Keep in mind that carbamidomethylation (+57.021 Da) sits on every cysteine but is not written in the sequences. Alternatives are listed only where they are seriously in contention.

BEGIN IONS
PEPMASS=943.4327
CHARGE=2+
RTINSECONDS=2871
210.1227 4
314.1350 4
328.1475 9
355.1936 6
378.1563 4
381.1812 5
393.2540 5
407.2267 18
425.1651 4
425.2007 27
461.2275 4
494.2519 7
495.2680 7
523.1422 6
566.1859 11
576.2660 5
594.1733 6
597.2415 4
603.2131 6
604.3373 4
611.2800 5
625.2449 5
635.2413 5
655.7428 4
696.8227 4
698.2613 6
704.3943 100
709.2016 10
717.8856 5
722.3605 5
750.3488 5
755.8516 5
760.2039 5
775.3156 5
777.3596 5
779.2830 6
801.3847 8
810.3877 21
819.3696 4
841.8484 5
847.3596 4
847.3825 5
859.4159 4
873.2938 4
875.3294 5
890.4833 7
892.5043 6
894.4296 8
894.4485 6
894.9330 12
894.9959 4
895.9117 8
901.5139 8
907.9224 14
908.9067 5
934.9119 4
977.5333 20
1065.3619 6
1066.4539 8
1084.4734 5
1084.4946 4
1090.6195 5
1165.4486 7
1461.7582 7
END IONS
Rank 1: APS[Phospho]EEDSLSSVPISPYK
Reliability: more likely than not
Could also be: APSEEDS[Phospho]LSSVPISPYK (less likely)
The peaks do not settle the modification site.
Protein match: Small ribosomal subunit protein mS40 (MRPS18B, Q9Y676)
Species: Homo sapiens
Precursor neutral mass: 1884.851 Da
Ions assigned (top candidate):
ion	m/z
y6+	704.3943
y15-H3PO4++	810.3877
y9+	977.5333
y3+	407.2267
y16++	907.9224
prec-H3PO4++ M+1	894.9330
a5+	566.1859
b6+	709.2016
prec-H3PO4++	894.4296
y8+	890.4833
y4+	494.2519
b7-H3PO4+	698.2613
PS[Phospho]EE internal	523.1422
b5+	594.1733
b10-H2O+	1065.3619
b11-H3PO4+	1084.4734
y10+	1090.6195
prec-NH3++	934.9119

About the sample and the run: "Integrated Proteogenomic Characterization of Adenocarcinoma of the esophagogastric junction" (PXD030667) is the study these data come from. Sample species: Homo sapiens. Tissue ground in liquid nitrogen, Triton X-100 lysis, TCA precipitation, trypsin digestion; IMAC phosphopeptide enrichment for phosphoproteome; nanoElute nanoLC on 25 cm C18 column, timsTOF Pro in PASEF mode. The peptides come from proteins digested with trypsin.